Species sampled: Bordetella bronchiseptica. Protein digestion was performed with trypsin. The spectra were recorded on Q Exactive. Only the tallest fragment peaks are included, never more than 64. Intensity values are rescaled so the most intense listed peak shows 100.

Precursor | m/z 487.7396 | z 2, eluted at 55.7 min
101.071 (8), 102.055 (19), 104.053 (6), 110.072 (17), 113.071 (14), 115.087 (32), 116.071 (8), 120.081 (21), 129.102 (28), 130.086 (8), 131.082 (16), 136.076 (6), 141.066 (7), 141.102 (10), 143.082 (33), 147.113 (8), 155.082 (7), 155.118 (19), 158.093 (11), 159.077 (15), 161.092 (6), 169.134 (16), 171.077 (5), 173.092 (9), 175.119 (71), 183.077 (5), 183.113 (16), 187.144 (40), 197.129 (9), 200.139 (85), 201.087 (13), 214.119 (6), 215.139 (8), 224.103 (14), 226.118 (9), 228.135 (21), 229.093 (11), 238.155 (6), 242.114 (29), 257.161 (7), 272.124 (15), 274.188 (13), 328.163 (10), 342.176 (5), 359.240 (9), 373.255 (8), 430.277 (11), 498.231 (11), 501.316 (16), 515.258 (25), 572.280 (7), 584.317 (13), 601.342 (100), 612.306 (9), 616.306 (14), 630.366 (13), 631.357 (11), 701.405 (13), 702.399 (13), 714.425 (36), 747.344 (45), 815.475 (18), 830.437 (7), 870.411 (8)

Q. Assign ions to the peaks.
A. Imm-Q (101.071), Imm-M (104.053), y1-NH3 (158.093), y1 (175.119), a2 (200.139), b2 (228.135), y4-NH3 (498.231), y4 (515.258), y5 (616.306), y6 (747.344)

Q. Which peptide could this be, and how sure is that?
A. NIMTPQDR
Certainty: near certain
Further peaks fit a co-eluting peptide: ASTINNVVR/2 at m/z 487.27, with b2 (159.077), y2 (274.188), y3 (373.255), y5 (601.342), y6 (714.425), y7 (815.475)